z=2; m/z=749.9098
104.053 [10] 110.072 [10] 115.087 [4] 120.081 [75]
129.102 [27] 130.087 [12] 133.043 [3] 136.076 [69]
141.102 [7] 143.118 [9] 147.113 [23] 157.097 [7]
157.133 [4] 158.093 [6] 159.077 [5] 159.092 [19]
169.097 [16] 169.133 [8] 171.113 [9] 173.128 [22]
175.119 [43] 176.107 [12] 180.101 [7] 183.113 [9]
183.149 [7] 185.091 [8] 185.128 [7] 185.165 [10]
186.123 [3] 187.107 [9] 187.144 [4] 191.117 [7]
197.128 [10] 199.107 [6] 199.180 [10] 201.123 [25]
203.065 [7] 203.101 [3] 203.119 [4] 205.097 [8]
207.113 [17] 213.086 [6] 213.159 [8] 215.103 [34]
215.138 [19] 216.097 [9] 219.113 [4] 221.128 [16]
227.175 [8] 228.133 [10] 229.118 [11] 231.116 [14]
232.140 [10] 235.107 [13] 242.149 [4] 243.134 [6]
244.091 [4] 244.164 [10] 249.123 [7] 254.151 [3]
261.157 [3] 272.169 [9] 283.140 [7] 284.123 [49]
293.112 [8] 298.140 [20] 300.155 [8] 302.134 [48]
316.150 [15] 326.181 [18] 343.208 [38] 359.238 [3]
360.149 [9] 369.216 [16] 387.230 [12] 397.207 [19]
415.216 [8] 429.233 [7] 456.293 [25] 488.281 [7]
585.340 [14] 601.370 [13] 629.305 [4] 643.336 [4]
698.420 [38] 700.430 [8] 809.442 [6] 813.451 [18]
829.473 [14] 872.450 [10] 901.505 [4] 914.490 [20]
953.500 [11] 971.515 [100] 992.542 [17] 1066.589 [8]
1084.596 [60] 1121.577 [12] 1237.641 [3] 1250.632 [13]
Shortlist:
1. VDSILGTDIEIPAR 0.99
Modified residues: none
Elemental formula: C65H111N17O23
Calculated mass: 1497.8039 Da
Error: +0.8 ppm
Intensity explained: 42%
Backbone bonds with an ion: 10 of 13
Order taken from the database: V1-D2, G6-T7, P12-A13
Fragment assignments:
175.119 → y1
343.208 → y3
456.293 → y4
585.340 → y5
698.420 → y6
813.451 → y7
971.515 → y9
1084.596 → y10
215.103 → b2
302.134 → b3
415.216 → b4
914.490 → b9
158.093 → y1-17
326.181 → y3-17
953.500 → y9-18
1066.589 → y10-18
284.123 → b3-18
397.207 → b4-18
187.107 → a2
298.140 → internal-DSI-18
316.150 → internal-DSI
429.233 → internal-DSIL

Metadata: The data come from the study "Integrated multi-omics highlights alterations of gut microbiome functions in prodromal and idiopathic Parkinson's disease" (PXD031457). Experimental condition: organism: human gut metagenome; material: feces. The peptides result from digestion with trypsin. What were the spectra measured on? Q Exactive HF.